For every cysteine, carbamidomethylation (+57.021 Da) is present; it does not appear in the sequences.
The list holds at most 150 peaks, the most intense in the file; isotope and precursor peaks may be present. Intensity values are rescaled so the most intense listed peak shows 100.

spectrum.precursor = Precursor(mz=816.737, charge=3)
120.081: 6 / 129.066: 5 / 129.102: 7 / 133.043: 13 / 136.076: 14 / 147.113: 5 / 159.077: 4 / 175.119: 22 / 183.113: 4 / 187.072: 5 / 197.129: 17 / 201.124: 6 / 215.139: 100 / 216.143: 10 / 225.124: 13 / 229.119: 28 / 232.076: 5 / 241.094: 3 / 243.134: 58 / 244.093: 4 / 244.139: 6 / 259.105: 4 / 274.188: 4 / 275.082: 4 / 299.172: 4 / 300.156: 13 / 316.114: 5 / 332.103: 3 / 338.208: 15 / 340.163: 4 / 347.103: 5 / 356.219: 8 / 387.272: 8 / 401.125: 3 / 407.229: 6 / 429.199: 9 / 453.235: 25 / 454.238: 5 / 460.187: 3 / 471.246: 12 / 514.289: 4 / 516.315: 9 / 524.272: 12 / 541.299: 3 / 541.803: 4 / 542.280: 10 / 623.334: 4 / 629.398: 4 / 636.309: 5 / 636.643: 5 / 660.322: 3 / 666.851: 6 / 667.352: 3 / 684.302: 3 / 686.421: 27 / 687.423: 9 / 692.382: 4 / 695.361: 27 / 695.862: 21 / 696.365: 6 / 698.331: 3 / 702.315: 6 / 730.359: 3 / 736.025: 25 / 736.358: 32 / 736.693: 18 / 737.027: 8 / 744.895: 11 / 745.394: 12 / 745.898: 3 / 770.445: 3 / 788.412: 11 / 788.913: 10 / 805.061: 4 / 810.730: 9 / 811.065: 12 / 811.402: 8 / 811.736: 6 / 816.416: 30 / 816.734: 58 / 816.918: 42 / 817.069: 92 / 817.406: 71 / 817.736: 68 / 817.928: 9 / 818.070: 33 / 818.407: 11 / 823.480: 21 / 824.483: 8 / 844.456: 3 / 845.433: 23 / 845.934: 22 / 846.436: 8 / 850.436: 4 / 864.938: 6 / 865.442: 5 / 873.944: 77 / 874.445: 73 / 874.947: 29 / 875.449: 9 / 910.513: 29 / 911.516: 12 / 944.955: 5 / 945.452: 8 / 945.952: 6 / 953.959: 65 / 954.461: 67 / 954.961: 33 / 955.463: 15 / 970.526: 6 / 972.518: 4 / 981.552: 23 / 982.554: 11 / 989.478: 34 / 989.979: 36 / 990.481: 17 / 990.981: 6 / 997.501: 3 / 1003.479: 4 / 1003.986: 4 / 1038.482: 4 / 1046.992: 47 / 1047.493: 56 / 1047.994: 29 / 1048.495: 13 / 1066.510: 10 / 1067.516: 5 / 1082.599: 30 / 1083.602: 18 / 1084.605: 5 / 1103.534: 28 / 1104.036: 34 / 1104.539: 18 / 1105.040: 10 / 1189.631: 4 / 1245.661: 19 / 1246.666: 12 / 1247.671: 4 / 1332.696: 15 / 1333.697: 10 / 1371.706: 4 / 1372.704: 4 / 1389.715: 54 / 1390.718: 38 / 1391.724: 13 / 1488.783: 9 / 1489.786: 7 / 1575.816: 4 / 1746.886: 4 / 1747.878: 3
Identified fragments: 175.119: y1; 274.188: y2; 387.272: y3; 516.315: y4; 629.398: y5; 686.421: y6; 823.480: y7; 910.513: y8; 981.552: y9; 1082.599: y10; 541.803: y10++; 1245.661: y11; 623.334: y11++; 1332.696: y12; 666.851: y12++; 1389.715: y13; 695.361: y13++; 1488.783: y14; 744.895: y14++; 1575.816: y15; 788.412: y15++; 845.433: y17++; 1746.886: y18; 873.944: y18++; 953.959: y19++; 989.478: y20++; 1046.992: y21++; 698.331: y21+++; 1103.534: y22++; 736.025: y22+++; 243.134: b2; 356.219: b3; 471.246: b4; 542.280: b5; 702.315: b6; 1371.706: y13-H2O; 864.938: y18-H2O++; 944.955: y19-H2O++; 945.452: y19-NH3++; 225.124: b2-H2O; 338.208: b3-H2O; 453.235: b4-H2O; 524.272: b5-H2O; 684.302: b6-H2O; 215.139: a2; 514.289: a5; 810.730: precursor-H2O+++; 816.734: precursor+++; 159.077: internal-AS; 187.072: internal-DA; 201.124: internal-LD-CO; 229.119: internal-LD; 232.076: internal-AC; 259.105: internal-GGGS; 275.082: internal-CGG; 300.156: internal-LDA; 332.103: internal-CGGG; 347.103: internal-DAC; 460.187: internal-LDAC; 133.043: Imm-C(cam); 136.076: Imm-Y; 216.143: a2 isotope; 244.139: b2 isotope; 454.238: b4-H2O isotope; 667.352: y12++ isotope; 687.423: y6 isotope; 695.862: y13++ isotope; 696.365: y13++ 2nd isotope; 736.358: y22+++ isotope; 736.693: y22+++ 2nd isotope; 737.027: y22+++ 3rd isotope; 745.394: y14++ isotope; 745.898: y14++ 2nd isotope; 788.913: y15++ isotope; 811.065: precursor-H2O+++ isotope; 811.402: precursor-H2O+++ 2nd isotope; 811.736: precursor-H2O+++ 3rd isotope; 817.069: precursor+++ isotope; 817.406: precursor+++ 2nd isotope; 817.736: precursor+++ 3rd isotope; 824.483: y7 isotope; 845.934: y17++ isotope; 846.436: y17++ 2nd isotope; 865.442: y18-H2O++ isotope; 874.445: y18++ isotope; 874.947: y18++ 2nd isotope; 875.449: y18++ 3rd isotope; 911.516: y8 isotope; 945.952: y19-NH3++ isotope; 954.461: y19++ isotope; 954.961: y19++ 2nd isotope; 955.463: y19++ 3rd isotope; 982.554: y9 isotope; 989.979: y20++ isotope; 990.481: y20++ 2nd isotope; 990.981: y20++ 3rd isotope; 1047.493: y21++ isotope; 1047.994: y21++ 2nd isotope; 1048.495: y21++ 3rd isotope; 1083.602: y10 isotope; 1084.605: y10 2nd isotope; 1104.036: y22++ isotope; 1104.539: y22++ 2nd isotope; 1105.040: y22++ 3rd isotope; 1246.666: y11 isotope; 1247.671: y11 2nd isotope; 1333.697: y12 isotope; 1372.704: y13-H2O isotope; 1390.718: y13 isotope; 1391.724: y13 2nd isotope; 1489.786: y14 isotope; 1747.878: y18 isotope
Assignment: EILDACGGGSVGSYTASHGIELVR
P(correct): 99%
Other possibilities: none close
Molecular formula: C103H166N30O37S
Bonds covered: 21 of 23
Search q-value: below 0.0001
Protein: alanine transaminase (A0A8R2LY49)
Location: 131-154
Measured neutral mass: 2447.189 Da
Residues whose order the peaks leave open: E1-I2

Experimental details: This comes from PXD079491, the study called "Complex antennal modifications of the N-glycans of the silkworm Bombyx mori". Sampled organism(s): Bombyx mori. Experimental condition: extract: HILIC glycopeptide enrichment, trypsin in-solution digest. Proteins were cut into peptides with trypsin. Instrument and fragmentation method: Q Exactive HF, HCD.